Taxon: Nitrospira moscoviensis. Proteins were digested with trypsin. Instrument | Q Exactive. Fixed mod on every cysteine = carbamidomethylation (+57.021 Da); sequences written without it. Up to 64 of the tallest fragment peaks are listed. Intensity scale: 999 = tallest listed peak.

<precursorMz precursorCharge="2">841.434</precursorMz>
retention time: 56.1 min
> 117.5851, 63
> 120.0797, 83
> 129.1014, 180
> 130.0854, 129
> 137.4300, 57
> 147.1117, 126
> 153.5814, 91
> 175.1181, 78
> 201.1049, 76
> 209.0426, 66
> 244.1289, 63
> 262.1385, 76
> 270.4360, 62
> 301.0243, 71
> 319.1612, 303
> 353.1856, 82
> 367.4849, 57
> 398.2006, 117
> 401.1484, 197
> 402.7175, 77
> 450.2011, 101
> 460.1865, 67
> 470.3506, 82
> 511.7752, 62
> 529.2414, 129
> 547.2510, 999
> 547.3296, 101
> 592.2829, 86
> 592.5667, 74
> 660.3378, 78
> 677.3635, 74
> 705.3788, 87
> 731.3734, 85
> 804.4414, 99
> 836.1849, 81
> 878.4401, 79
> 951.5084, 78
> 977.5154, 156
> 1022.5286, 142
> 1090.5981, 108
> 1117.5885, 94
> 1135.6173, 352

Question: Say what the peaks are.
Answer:
imm. F: 120.0797
y(1)-H2O+: 129.1014
y(1)-NH3+: 130.0854
y(1)+: 147.1117
y(2)-H2O+: 244.1289
y(2)+: 262.1385
y(3)+: 319.1612
b(4)+: 398.2006
internal PMGD: 401.1484
b(8)++: 402.7175
y(4)+: 450.2011
b(10)++: 511.7752
y(5)-H2O+: 529.2414
y(5)+: 547.2510
b(6)+: 592.2829
y(6)+: 660.3378
b(7)+: 705.3788
y(7)+: 731.3734
b(8)+: 804.4414
y(8)+: 878.4401
b(9)+: 951.5084
y(9)+: 977.5154
b(10)+: 1022.5286
y(10)+: 1090.5981
b(11)+: 1135.6173

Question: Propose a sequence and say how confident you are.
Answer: KGPDGHLVFALPMGDK, probability 0.99

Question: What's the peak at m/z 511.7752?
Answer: m/z 511.7752 = b(10)++; the first 10 residues (KGPDGHLVFA), charge 2+.